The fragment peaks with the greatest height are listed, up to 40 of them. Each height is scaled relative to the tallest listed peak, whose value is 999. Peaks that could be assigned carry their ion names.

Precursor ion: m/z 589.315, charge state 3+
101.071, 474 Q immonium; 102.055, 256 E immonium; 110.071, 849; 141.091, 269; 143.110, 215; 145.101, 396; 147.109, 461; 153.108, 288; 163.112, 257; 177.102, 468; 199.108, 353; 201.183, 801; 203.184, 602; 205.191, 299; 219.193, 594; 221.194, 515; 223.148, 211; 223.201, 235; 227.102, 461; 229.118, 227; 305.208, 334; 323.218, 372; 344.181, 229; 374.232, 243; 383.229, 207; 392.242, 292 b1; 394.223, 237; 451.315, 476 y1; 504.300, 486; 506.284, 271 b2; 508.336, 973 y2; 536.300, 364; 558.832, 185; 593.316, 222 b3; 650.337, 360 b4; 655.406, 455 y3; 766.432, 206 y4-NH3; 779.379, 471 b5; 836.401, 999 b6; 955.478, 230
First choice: [iTRAQ8plex]-SNSGEGFQFGK[iTRAQ8plex]
Confidence: 0.99
Elemental formula: C64[13C]14H120N20[15N]2O24 | Monoisotopic mass: 1764.9256 Da | Explained intensity: 34% | Cleavages seen: 9 of 10 | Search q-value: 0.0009

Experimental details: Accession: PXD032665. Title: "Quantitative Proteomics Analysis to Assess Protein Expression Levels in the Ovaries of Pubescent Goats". Sample: Capra hircus. Sample conditions: strain: Anhui white goat; material: ovary; itraq mix: prepubertal and pubertal ovaries. The digesting enzyme was trypsin. Instrument | Q Exactive HF.